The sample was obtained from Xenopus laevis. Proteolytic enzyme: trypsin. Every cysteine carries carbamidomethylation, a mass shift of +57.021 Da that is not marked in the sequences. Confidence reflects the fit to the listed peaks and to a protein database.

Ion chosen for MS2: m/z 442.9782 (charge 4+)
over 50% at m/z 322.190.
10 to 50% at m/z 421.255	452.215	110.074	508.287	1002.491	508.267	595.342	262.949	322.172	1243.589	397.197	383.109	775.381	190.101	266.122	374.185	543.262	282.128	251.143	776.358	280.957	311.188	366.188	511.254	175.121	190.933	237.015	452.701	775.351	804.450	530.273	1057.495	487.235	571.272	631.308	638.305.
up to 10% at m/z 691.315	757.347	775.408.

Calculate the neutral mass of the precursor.
It comes to 1767.884 Da, via (m/z − 1.00728) × 4.

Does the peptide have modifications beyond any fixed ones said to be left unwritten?
No modification to report.

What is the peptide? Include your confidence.
SGHIQDHQVTASSVFR 99%

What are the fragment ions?
110.074 is imm. H; 175.121 is y1; 282.128 is b3; 322.190 is y2; 421.255 is y3; 452.215 is b8^2+; 508.287 is y4; 543.262 is b10-18^2+; 595.342 is y5; 631.308 is b12^2+; 638.305 is b6; 757.347 is b7-18; 775.351 is b7; 1002.491 is b9; 1243.589 is b12-18

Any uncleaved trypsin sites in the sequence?
None were missed.

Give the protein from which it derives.
EGF-like repeat and discoidin I-like domain-containing protein 3 (XELAEV_18010844mg, A0A974DVB0), residues 330 to 345; number of other genes with the same peptide: 4.

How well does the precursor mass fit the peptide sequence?
That is an error of +10.4 ppm, since the calculated m/z is 442.9736.

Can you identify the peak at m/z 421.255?
What appears at m/z 421.255 is y3, namely the last 3 residues (VFR), charge 1+.